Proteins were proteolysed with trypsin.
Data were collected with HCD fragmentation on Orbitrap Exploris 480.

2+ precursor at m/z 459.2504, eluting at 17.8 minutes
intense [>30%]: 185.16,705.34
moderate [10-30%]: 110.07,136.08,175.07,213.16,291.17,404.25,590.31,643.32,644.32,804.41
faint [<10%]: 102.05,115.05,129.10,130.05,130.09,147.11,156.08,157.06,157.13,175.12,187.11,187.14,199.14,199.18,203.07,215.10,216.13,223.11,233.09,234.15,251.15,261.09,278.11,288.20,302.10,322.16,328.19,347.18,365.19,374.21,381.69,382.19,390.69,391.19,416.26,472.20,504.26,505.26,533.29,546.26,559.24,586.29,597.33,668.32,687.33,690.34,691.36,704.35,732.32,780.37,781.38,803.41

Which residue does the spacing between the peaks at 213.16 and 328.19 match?
Measured gap 115.03 versus residue mass 115.03: a match to aspartate (D).

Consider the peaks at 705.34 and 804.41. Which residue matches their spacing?
Peak-to-peak difference 99.07; matches valine (V), residue mass 99.07.

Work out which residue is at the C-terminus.
That is lysine (K).

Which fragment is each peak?
147.11,y1
234.15,y2
291.17,y3
404.25,y4
533.29,y5
590.31,y6
705.34,y7
804.41,y8
213.16,b2
328.19,b3
129.10,y1-H2O
130.09,y1-NH3
216.13,y2-H2O
687.33,y7-H2O
185.16,a2
187.11,internal-VD-CO
215.10,internal-VD
302.10,internal-DGE
102.05,immonium E

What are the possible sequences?
1. LVDGELGSK (confidence 99%)

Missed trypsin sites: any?
No site was missed.

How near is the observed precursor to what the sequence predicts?
The error is -0.3 ppm, given a calculated m/z of 459.2506.

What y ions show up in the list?
y1, y2, y3, y4, y5, y6, y7 and y8.

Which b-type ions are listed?
b2 and b3.